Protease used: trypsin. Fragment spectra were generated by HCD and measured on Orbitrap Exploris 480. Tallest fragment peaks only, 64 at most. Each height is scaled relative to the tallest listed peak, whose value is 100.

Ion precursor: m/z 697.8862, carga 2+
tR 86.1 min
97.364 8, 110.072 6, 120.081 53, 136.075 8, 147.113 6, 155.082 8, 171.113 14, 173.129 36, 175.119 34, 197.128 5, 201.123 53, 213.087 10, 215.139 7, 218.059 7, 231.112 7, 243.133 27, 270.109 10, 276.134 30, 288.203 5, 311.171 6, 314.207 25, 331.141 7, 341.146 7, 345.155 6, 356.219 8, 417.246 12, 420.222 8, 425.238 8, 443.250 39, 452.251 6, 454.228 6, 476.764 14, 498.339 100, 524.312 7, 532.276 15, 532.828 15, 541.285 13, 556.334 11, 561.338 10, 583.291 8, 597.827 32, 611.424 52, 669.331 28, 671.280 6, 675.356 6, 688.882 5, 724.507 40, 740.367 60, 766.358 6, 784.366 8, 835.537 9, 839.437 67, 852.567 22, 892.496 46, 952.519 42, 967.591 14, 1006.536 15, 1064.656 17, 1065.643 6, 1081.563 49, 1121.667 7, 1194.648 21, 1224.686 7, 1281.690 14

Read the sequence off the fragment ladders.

The precursor sits at m/z 697.8862 with charge 2+, so the neutral mass is 1393.758 Da.

y ions in order from the C-terminus, measured from water plus a proton (19.018):
y1 175.119: +156.101 = R
y3 417.246: +242.127 = perhaps E + L/I, or K + N (order unknown)
y4 532.276: +115.030 = D
y5 669.331: +137.055 = H
y6 740.367: +71.036 = A
y7 839.437: +99.070 = V
y8 952.519: +113.082 = L/I
y9 1081.563: +129.044 = E
y10 1194.648: +113.085 = L/I
The whole peptide (MH+) lies 200.12 above the last y ion, matching perhaps L/I + S, or T + V (order unknown)

The b ladder begins at 1.007 (a proton) and is read from the N-terminus:
b2 201.123: +200.116 = perhaps L/I + S, or T + V (order unknown)
b3 314.207: +113.084 = L/I
b4 443.250: +129.043 = E
b5 556.334: +113.084 = L/I

Reading, N- to C-terminus: (200.116 Da)LELVAHD(242.127 Da)R (unresolved stretches are given as masses). L is written for L/I.

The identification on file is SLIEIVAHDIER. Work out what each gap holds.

200.116 = SL (calculated 200.116)
242.127 = IE (calculated 242.127)
Total: 1393.757 Da calculated, 1393.758 Da from the precursor.

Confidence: near certain
Interpreted peaks: 175.119: y(1); 417.246: y(3); 532.276: y(4); 669.331: y(5); 740.367: y(6); 839.437: y(7); 420.222: y(7) 2+; 952.519: y(8); 476.764: y(8) 2+; 1081.563: y(9); 541.285: y(9) 2+; 1194.648: y(10); 597.827: y(10) 2+; 201.123: b(2); 314.207: b(3); 443.250: b(4); 556.334: b(5); 425.238: b(4)-H2O; 173.129: a(2); 688.882: precursor-H2O 2+; 171.113: internal-VA; 215.139: internal-IE-CO; 243.133: internal-IE; 356.219: internal-LIE; 110.072: imm H